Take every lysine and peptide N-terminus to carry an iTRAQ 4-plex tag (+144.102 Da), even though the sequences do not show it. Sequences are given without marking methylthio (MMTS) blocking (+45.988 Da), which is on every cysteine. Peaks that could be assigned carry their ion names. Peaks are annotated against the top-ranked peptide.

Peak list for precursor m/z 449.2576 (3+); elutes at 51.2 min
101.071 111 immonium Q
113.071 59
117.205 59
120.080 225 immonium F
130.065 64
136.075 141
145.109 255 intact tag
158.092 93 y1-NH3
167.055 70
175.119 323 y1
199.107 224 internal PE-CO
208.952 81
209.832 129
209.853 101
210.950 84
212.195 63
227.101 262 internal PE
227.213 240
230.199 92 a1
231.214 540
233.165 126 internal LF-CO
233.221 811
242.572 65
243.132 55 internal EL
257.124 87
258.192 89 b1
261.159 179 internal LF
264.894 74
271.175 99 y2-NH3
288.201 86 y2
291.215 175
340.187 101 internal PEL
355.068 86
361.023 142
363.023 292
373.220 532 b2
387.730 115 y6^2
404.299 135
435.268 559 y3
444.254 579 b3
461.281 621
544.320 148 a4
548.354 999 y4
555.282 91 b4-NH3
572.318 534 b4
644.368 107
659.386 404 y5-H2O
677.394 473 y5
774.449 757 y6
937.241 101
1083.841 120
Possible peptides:
1. LDAQPELFIR | 99%
Modifications: only the fixed ones | Elemental formula: C59[13C]3H100N15[15N]O17 | Monoisotopic mass: 1344.7523 Da | Error: -1.0 ppm | Explained intensity: 63% | Backbone bonds with an ion: 9 of 9 | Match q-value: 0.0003 | Neutral mass: 1344.751 Da

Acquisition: Organisms in this study: Triticum aestivum and Triticum turgidum subsp. durum. Conditions of this sample: material: wholemeal flour (grain); extract: total extractable protein (50% 1-propanol, Tris-HCl, DTT), tryptic peptides; itraq mix: control cultivar (114, 116) and ATI-silenced line (115, 117). The enzyme used for digestion was trypsin. MS instrument: Q Exactive HF.